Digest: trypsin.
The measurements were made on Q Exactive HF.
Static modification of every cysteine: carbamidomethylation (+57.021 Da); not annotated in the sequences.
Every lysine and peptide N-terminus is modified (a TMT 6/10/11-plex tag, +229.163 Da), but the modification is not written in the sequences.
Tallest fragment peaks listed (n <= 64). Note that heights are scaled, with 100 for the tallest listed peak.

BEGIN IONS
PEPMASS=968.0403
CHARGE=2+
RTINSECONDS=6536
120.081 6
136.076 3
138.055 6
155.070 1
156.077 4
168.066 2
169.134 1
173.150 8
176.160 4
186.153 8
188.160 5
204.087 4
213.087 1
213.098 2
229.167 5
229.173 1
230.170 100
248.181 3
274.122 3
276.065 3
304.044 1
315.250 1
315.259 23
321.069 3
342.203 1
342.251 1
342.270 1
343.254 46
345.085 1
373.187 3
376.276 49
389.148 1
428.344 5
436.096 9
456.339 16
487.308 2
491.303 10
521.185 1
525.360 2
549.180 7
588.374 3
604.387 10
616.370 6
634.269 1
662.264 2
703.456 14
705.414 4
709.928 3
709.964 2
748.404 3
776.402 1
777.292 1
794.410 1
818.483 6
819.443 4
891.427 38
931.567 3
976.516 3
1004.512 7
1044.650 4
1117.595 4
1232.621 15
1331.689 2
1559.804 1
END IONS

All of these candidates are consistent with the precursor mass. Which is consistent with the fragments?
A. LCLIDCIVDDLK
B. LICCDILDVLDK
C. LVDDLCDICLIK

The answer is B, LICCDILDVLDK.

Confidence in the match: 99%
Identified fragments: 230.170 [cleaved tag] | 274.122 [int IC] | 276.065 [int CD] | 315.259 [a1] | 321.069 [int CC] | 342.203 [int DIL] | 343.254 [b1] | 376.276 [y1] | 389.148 [int CDI] | 428.344 [a2] | 436.096 [int CCD] | 456.339 [b2] | 491.303 [y2] | 549.180 [int ICCD] | 588.374 [a3] | 604.387 [y3] | 616.370 [b3] | 703.456 [y4] | 748.404 [a4] | 776.402 [b4] | 818.483 [y5] | 891.427 [b5] | 931.567 [y6] | 976.516 [a6] | 1004.512 [b6] | 1044.650 [y7] | 1117.595 [b7] | 1232.621 [b8] | 1331.689 [b9] | 1559.804 [b11]